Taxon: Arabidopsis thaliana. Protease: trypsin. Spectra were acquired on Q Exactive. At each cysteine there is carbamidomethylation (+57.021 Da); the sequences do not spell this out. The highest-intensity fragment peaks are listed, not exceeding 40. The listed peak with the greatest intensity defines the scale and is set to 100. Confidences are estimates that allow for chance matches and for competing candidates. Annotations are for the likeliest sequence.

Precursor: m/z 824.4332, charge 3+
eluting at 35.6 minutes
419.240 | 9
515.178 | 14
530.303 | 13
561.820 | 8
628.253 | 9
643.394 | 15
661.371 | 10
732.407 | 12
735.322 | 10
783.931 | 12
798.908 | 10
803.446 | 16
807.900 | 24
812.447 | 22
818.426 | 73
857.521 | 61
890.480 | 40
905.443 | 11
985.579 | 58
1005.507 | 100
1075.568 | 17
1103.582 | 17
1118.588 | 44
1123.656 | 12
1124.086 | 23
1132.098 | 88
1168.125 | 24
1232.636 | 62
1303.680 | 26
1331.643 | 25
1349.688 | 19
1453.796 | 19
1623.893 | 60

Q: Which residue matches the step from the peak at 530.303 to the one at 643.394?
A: The spacing of 113.091 matches leucine or isoleucine (L/I), whose residue mass is 113.084.

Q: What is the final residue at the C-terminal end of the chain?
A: R = arginine.

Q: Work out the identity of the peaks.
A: 530.303 y5; 643.394 y6 +I; 857.521 y8 +TL; 985.579 y9 +Q; 561.820 y10++ +H; 1453.796 y13 +TET; 783.931 y14++ +L; 1623.893 y15 +G; 812.447 y15++; 1103.582 y20++; 1132.098 y21++ +G; 735.322 b7; 905.443 b9 +LG; 807.900 b15++; 803.446 y15-H2O++; 1331.643 b13-H2O; 818.426 parent-H2O+++

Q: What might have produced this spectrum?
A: HAGGPWELGLTETHQTLIANGLR
Est. probability: 0.99
Other contenders: none
Likely co-fragmented peptide: GSDSANLDSAAEIMIR (2+, m/z 825.40): 661.371 y5; 732.407 y6; 890.480 y8; 1005.507 y9; 1118.588 y10; 1232.636 y11